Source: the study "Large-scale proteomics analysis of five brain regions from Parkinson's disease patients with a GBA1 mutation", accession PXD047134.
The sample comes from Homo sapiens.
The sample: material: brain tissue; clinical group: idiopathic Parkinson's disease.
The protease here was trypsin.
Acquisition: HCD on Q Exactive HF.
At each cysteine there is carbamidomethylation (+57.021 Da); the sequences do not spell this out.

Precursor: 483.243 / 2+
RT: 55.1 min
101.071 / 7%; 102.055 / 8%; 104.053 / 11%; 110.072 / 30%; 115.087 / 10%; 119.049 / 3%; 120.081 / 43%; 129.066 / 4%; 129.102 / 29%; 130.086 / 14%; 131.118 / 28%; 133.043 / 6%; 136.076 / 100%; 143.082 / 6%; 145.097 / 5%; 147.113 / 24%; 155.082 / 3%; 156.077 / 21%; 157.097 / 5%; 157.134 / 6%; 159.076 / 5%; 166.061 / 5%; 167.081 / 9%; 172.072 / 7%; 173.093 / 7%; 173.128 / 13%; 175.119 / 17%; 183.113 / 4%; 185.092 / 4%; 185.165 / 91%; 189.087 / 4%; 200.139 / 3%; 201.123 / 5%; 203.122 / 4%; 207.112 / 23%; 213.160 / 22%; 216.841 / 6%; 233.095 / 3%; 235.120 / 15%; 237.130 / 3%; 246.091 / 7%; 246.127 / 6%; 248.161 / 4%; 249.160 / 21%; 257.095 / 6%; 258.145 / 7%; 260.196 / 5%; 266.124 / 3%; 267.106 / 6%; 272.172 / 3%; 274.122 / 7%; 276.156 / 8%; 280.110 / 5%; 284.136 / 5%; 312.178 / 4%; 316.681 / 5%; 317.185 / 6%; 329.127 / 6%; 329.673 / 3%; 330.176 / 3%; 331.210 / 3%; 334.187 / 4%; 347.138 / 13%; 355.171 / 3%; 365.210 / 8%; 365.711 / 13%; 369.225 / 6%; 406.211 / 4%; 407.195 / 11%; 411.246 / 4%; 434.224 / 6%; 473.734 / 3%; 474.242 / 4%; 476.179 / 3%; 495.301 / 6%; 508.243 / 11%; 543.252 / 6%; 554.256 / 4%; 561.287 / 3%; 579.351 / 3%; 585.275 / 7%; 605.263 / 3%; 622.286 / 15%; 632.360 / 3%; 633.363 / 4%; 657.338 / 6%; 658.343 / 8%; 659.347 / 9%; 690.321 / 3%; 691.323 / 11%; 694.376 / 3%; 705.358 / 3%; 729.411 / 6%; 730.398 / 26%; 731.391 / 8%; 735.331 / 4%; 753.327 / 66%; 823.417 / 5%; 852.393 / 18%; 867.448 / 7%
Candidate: LVMNTMEK
Match confidence: confident, 99%
Modified residues: none; Formula: C40H72N10O13S2; Calculated monoisotopic mass: 964.4722 Da; Explained intensity: 34%; Bonds covered: 7 of 7; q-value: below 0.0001; Protein match: Protein unc-13 homolog A (UNC13A, Q9UPW8); Position in protein: 1381-1388; Observed mass: 964.471 Da; Residues the ladder does not order: none
Ion assignments:
ion	m/z
y1+ +K	147.113
y2+ +E	276.156
y3+ +M	407.195
y4+ +T	508.243
y5+ +N	622.286
y6+ +M	753.327
y7+ +V	852.393
b2+ +LV	213.160
y1-H2O+	129.102
y1-NH3+	130.086
y2-H2O+	258.145
y5-NH3+	605.263
a2+	185.165
precursor-H2O++	474.242
int(MNT-H2O)	329.127
int(MNT)	347.138
int(NTME)	476.179
imm E	102.055
imm M	104.053